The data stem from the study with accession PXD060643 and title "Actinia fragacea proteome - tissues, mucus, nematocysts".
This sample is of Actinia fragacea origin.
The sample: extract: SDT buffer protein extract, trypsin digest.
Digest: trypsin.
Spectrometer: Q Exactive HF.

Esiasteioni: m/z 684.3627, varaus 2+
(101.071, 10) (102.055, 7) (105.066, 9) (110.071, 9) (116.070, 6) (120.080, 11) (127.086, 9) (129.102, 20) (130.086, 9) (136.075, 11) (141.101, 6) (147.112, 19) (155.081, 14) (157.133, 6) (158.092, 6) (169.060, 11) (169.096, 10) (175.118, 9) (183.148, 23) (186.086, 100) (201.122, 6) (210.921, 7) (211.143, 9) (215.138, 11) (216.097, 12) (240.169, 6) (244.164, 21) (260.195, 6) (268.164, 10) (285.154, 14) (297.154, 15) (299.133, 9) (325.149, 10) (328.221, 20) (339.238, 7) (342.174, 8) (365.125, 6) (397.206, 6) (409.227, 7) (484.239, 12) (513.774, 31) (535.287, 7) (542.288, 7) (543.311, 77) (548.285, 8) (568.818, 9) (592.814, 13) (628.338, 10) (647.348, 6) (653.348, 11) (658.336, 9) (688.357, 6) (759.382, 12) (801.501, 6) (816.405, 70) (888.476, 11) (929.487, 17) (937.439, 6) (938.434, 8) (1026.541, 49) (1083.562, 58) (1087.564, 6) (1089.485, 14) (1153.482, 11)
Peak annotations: 186.09 -> b2; 543.31 -> y5; 816.41 -> y8; 1083.56 -> y11; 1026.54 -> y10; 513.77 -> y10(2+); 183.15 -> internal PI-CO; 129.10 -> y1-H2O; 147.11 -> y1; 929.49 -> y9; 285.15 -> b3; 155.08 -> internal GP; 759.38 -> y7; 484.24 -> internal PIGTD; 169.06 -> b2-NH3; 268.16 -> internal GPI; 325.15 -> b4-NH3; 130.09 -> y1-NH3; 127.09 -> internal GP-CO; 658.34 -> y6; 211.14 -> internal PI; 342.17 -> b4; 102.06 -> immonium E; 542.29 -> y11(2+); 535.29 -> b6-NH3; 397.21 -> internal PEAV; 158.09 -> a2
Top hit: ANVGPIGTDPEAVK 0.99
PTMs: none
Chemical formula: C59H98N16O21
Monoisotopic mass: 1366.7092 Da
Error: +1.2 ppm
Explained intensity: 64%
Cleavages seen: 9 of 13
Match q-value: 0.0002
Protein: Nesprin-1-like (LOC116308019, A0A6P8J3K3)
Location: 9902-9915
Observed mass: 1366.711 Da
Stretches of unproven order: A1-N2, P10-V13